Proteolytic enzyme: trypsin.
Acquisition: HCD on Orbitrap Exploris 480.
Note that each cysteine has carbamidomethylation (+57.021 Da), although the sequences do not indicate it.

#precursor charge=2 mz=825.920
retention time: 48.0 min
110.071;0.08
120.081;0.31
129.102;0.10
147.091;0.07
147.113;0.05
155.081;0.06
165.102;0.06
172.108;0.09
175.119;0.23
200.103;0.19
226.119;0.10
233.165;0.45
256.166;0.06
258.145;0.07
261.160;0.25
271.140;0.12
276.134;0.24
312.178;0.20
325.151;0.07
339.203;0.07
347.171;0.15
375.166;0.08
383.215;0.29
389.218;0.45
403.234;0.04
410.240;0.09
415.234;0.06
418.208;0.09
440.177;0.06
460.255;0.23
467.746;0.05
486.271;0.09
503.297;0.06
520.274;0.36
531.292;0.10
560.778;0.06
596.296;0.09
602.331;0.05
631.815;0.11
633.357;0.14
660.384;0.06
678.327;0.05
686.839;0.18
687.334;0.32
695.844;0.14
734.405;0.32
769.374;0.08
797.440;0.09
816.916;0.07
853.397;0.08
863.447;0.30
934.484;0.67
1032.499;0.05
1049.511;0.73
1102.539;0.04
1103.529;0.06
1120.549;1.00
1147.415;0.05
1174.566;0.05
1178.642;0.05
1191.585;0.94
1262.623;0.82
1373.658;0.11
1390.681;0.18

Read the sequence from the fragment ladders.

Precursor m/z 825.920, charge 2+, neutral mass 1649.825 Da.

Beginning at water plus a proton (19.018), read the y ions from the C-terminus:
y1 175.119: +156.101 = R
y2 312.178: +137.059 = H
y3 383.215: +71.037 = A
y4 520.274: +137.059 = H
y5 633.357: +113.083 = L/I
y6 734.405: +101.048 = T
y7 863.447: +129.042 = E
y8 934.484: +71.037 = A
y9 1049.511: +115.027 = D
y10 1120.549: +71.038 = A
y11 1191.585: +71.036 = A
y12 1262.623: +71.038 = A
y13 1390.681: +128.058 = Q
The gap from the last y ion to the whole peptide (MH+) is 260.15, which corresponds to a gap that fits F + L/I (order open)

b series from the N-terminal end, starting value H+ (1.007):
b2 261.160: +260.153 = a gap that fits F + L/I (order open)
b3 389.218: +128.058 = Q
b4 460.255: +71.037 = A
b5 531.292: +71.037 = A
b6 602.331: +71.039 = A

That gives (260.153 Da)QAAADAETLHAHR; these steps do not settle the rest. L is written for L/I.

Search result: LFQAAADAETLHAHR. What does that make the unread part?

Gap 260.153 -> LF (260.152)
The peptide's calculated mass is 1649.827 Da.

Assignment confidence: 0.99
Interpreted peaks: 110.071 is immonium H, 120.081 is immonium F, 172.108 is int. QA-CO, 175.119 is y1, 200.103 is int. QA, 233.165 is a2, 261.160 is b2, 271.140 is int. QAA, 276.134 is int. FQ, 312.178 is y2, 347.171 is int. FQA, 383.215 is y3, 389.218 is b3, 418.208 is int. FQAA, 460.255 is b4, 467.746 is y8++, 503.297 is a5, 520.274 is y4, 531.292 is b5, 560.778 is y10++, 596.296 is y11++, 602.331 is b6, 631.815 is y12++, 633.357 is y5, 686.839 is y13-H2O++, 687.334 is y13-NH3++, 695.844 is y13++, 734.405 is y6, 769.374 is y14++, 816.916 is parent-H2O++, 863.447 is y7, 934.484 is y8, 1049.511 is y9, 1102.539 is y10-H2O, 1103.529 is y10-NH3, 1120.549 is y10, 1174.566 is y11-NH3, 1191.585 is y11, 1262.623 is y12, 1373.658 is y13-NH3, 1390.681 is y13